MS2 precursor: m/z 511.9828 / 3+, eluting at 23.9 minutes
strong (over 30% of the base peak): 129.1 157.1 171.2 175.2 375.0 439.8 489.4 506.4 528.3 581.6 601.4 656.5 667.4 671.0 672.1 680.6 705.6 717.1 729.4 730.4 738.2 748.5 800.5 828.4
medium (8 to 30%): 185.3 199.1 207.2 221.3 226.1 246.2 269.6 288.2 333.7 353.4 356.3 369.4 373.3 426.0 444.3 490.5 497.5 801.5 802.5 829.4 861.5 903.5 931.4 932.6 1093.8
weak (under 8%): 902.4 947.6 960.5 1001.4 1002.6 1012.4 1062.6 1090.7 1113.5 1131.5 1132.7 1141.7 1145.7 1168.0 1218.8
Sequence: RGRAPQVLVLAPTR
Chance of being right: 0.99
Modified residues: none; Molecular formula: C67H120N24O17; Monoisotopic mass: 1532.9263 Da; Explained intensity: 32%; Cleavages seen: 8 of 13; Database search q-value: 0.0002; Species: Homo sapiens
Fragment annotation:
- a1, 129.1
- y1-H2O, 157.1
- y1, 175.2
- b4^2, 221.3
- b5^2, 269.6
- b6^2, 333.7
- y3-NH3, 356.3
- y3, 373.3
- b8^2, 439.8
- y4, 444.3
- b9^2, 489.4
- b11^2, 581.6
- y6, 656.5
- b13^2, 680.6
- b8-NH3, 861.5
- b9-NH3, 960.5
- b10, 1090.7
- y10, 1093.8

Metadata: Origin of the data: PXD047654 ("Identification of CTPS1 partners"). The sample originates from Homo sapiens. Recorded for this sample: strain: HEK293T; material: cells; extract: GFP-Trap immunoprecipitate, on-bead tryptic digest. Digested with trypsin. Measured on Orbitrap Fusion (HCD). The fragment scans are low resolution (about ±0.5 m/z).